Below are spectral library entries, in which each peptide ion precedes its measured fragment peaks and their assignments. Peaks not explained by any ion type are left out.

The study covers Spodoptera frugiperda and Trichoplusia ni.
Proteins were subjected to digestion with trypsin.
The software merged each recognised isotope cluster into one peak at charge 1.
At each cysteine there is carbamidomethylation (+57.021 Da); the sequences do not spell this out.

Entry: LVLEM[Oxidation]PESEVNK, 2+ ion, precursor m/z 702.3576
129.102=44 <y1-H2O>
130.086=15 <y1-NH3>
147.113=38 <y1>
185.165=99 <a2>
213.160=84 <b2>
244.132=10 <y2-NH3>
261.156=27 <y2>
314.135=8 <PES internal>
326.243=11 <b3>
342.204=8 <VLE internal>
360.226=13 <y3>
372.158=9 <LEM[Oxidation]-H2O internal>
390.168=15 <LEM[Oxidation] internal>
443.177=14 <PESE internal>
455.286=6 <b4>
489.270=6 <y4>
542.247=13 <PESEV internal>
576.300=19 <y5>
802.394=100 <y7>
885.428=18 <y8-CH4SO>
949.427=26 <y8>
1014.475=14 <y9-CH4SO>
1078.475=10 <y9>
1127.558=24 <y10-CH4SO>
1191.554=12 <y10>
Confidence: firm, 99%

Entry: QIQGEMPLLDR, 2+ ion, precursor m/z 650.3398
158.092=10 <y1-NH3>
175.119=95 <y1>
214.155=89 <a2>
224.139=33 <b2-H2O>
225.123=19 <b2-NH3>
242.150=28 <b2>
290.146=18 <y2>
315.130=10 <QGE internal>
352.198=12 <b3-H2O>
353.182=35 <b3-NH3>
403.234=9 <y3>
410.204=17 <b4-NH3>
596.340=11 <y5-NH3>
613.368=93 <y5>
744.407=55 <y6>
873.449=19 <y7>
930.471=100 <y8>
1040.520=34 <y9-H2O>
1041.504=44 <y9-NH3>
1058.530=76 <y9>
Confidence: firm, 99%